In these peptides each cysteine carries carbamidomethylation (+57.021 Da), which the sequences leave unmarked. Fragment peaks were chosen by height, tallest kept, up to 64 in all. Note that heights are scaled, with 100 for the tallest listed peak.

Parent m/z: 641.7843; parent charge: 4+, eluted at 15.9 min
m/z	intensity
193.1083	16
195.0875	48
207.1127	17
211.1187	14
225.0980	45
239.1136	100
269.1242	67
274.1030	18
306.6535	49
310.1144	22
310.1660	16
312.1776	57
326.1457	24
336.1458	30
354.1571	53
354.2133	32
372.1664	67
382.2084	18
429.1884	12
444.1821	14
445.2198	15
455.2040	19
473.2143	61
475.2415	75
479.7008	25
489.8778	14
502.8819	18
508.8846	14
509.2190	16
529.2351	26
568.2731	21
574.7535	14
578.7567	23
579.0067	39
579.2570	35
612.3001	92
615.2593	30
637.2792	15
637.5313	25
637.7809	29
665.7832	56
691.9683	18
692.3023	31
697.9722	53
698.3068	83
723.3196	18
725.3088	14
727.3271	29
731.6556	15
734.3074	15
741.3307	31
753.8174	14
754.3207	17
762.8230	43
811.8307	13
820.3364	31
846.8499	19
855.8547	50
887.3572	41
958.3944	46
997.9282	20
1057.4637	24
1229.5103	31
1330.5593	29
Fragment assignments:
| m/z | ion |
|---|---|
| 312.1776 | y(2) |
| 475.2415 | y(3) |
| 612.3001 | y(4) |
| 306.6535 | y(4)^2+ |
| 727.3271 | y(5) |
| 887.3572 | y(6) |
| 444.1821 | y(6)^2+ |
| 958.3944 | y(7) |
| 479.7008 | y(7)^2+ |
| 1057.4637 | y(8) |
| 529.2351 | y(8)^2+ |
| 1229.5103 | y(10) |
| 615.2593 | y(10)^2+ |
| 1330.5593 | y(11) |
| 665.7832 | y(11)^2+ |
| 734.3074 | y(12)^2+ |
| 489.8778 | y(12)^3+ |
| 762.8230 | y(13)^2+ |
| 508.8846 | y(13)^3+ |
| 820.3364 | y(14)^2+ |
| 855.8547 | y(15)^2+ |
| 997.9282 | y(18)^2+ |
| 697.9722 | y(19)^3+ |
| 731.6556 | y(20)^3+ |
| 372.1664 | b(3) |
| 473.2143 | b(4) |
| 741.3307 | b(7) |
| 725.3088 | y(12)-H2O^2+ |
| 753.8174 | y(13)-H2O^2+ |
| 811.8307 | y(14)-NH3^2+ |
| 846.8499 | y(15)-H2O^2+ |
| 354.1571 | b(3)-H2O |
| 455.2040 | b(4)-H2O |
| 723.3196 | b(7)-H2O |
| 207.1127 | a(2) |
| 445.2198 | a(4) |
| 637.2792 | precursor-H2O^4+ |
| 637.5313 | precursor-NH3^4+ |
| 195.0875 | int GH |
| 211.1187 | int HT-CO |
| 225.0980 | int SH |
| 239.1136 | int HT |
| 269.1242 | int PGN |
| 274.1030 | int TGD |
| 310.1144 | int DGH |
| 326.1457 | int SHT |
| 382.2084 | int PGNI |
| 568.2731 | int PGNIAD |
| 509.2190 | y(13)^3+ isotope |
| 637.7809 | precursor-NH3^4+ isotope |
| 698.3068 | y(19)^3+ isotope |
| 754.3207 | y(13)-H2O^2+ isotope |
Peptide call: FSHTPGNIADGHTGDVACDHYHR
Match probability: 0.99
Also possible: n/a
Elemental formula: C108H154N36O36S; Theoretical neutral mass: 2563.1047 Da; Precursor error: +1.3 ppm; Matched intensity: 86%; Bonds covered: 17 of 22; From protein: Beta-glucosidase A (bglA, P26208); Protein positions: 38-60; Protein's organism: Acetivibrio thermocellus

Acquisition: The sample: organism: SEM1b microbial consortium (Ruminiclostridium thermocellum, Coprothermobacter proteolyticus, Methanothermobacter thermautotrophicus and others); material: cells from culture; medium: spruce cellulose medium; time: 23 h. The proteins underwent trypsin digestion. MS2 spectra: HCD, acquired on Q Exactive.